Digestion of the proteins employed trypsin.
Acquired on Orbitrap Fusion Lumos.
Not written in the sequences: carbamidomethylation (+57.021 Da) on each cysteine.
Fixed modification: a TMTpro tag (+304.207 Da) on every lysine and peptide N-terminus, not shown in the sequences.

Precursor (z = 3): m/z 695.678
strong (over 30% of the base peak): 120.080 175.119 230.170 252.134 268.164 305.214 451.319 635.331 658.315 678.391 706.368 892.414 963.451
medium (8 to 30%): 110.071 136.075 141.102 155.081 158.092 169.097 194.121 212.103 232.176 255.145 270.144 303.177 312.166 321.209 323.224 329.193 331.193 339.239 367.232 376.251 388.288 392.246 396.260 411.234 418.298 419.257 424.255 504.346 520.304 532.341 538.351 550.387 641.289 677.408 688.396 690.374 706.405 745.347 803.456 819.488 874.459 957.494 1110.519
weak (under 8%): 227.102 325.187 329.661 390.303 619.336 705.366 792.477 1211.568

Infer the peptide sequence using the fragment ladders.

Taking the precursor at m/z 695.678 with its charge of 3+, we get a neutral mass of 2084.012 Da.

y ladder, starting at 19.018 for water plus a proton, read from the C-terminus:
y1 175.119: +156.101 = R
y2 303.177: +128.058 = Q
y 658.315: +355.138 = an unassigned stretch
y 745.347: +87.032 = S
y 892.414: +147.067 = F
y 963.451: +71.037 = A
y 1110.519: +147.068 = F
y 1211.568: +101.049 = T
Remainder from the last y ion to MH+: 873.45 = an unassigned stretch

b series, reading in from the N-terminus, initial value a proton (1.007):
b1 392.246: +391.239 = S with the terminal +304.21
b2 520.304: +128.058 = Q
b3 635.331: +115.027 = D
b4 706.368: +71.037 = A
b6 874.459: +168.091 = a gap consistent with A + P

Sequence with mass gaps: SQDA<168.091>TFAFS<355.138>QR.

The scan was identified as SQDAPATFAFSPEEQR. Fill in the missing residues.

PA weighs 168.090, for the gap of 168.091.
PEE weighs 355.138, for the gap of 355.138.
Whole peptide: calculated 2084.014 Da, measured 2084.012.

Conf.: 0.99
Fragment ions: {"120.080": "imm. F", "141.102": "int. AP-CO", "158.092": "y(1)-NH3", "169.097": "int. AP", "175.119": "y(1)", "227.102": "int. PE", "252.134": "int. PAT-H2O", "270.144": "int. PAT", "303.177": "y(2)", "305.214": "intact tag", "329.661": "y(5)++", "392.246": "b(1)", "520.304": "b(2)", "635.331": "b(3)", "641.289": "y(5)-NH3", "658.315": "y(5)", "706.368": "b(4)", "745.347": "y(6)", "874.459": "b(6)", "892.414": "y(7)", "957.494": "b(7)-H2O", "963.451": "y(8)", "1110.519": "y(9)", "1211.568": "y(10)"}